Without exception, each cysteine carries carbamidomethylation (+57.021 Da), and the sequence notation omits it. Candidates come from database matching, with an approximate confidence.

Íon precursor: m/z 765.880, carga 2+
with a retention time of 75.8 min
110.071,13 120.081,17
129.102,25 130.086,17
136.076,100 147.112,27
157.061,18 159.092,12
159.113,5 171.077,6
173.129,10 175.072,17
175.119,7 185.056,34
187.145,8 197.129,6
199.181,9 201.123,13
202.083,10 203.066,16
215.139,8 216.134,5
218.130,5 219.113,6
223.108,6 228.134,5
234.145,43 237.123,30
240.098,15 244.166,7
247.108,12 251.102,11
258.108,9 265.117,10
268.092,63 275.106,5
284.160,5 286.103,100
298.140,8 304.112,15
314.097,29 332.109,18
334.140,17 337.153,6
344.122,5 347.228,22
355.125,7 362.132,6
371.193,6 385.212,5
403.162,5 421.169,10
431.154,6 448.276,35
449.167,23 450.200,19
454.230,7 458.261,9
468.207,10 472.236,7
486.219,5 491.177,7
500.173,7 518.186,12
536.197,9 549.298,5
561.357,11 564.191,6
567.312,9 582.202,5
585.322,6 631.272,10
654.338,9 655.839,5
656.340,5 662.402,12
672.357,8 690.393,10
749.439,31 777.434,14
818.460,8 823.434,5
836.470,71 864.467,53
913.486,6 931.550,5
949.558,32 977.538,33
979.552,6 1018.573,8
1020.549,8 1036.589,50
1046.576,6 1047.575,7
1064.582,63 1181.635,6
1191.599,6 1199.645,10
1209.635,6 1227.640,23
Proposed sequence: DSTYS[Formyl]LSSTLTLSK - 0.85
Modifications: formylation on S5 | Molecular formula: C65H107N15O27 | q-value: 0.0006 | Observed mass: 1529.745 Da
Interpreted peaks: [(129.10, "y1-18"), (130.09, "y1-17"), (136.08, "imm(Y)"), (147.11, "y1"), (173.13, "LS-28 internal"), (175.07, "a2"), (185.06, "b2-18"), (187.15, "TL-28 internal"), (197.13, "TL-18 internal"), (201.12, "LS internal"), (203.07, "b2"), (215.14, "TL internal"), (216.13, "y2-18"), (234.15, "y2"), (237.12, "TY-28 internal"), (247.11, "TY-18 internal"), (265.12, "TY internal"), (286.10, "b3-18"), (304.11, "b3"), (347.23, "y3"), (448.28, "y4"), (449.17, "b4-18"), (561.36, "y5"), (564.19, "b5-18"), (582.20, "b5"), (655.84, "y12-18^2"), (656.34, "y12-17^2"), (662.40, "y6"), (749.44, "y7"), (818.46, "y8-18"), (836.47, "y8"), (931.55, "y9-18"), (949.56, "y9"), (1046.58, "y10-18"), (1047.58, "y10-18 iso1"), (1064.58, "y10"), (1209.64, "y11-18"), (1227.64, "y11")]

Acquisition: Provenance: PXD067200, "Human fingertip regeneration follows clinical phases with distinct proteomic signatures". This one is from Homo sapiens. Recorded for this sample: material: wound fluid; clinical group: fingertip amputation wound; treatment: silicone finger cap. Digestion was done with trypsin. Analysis was carried out on Q Exactive HF.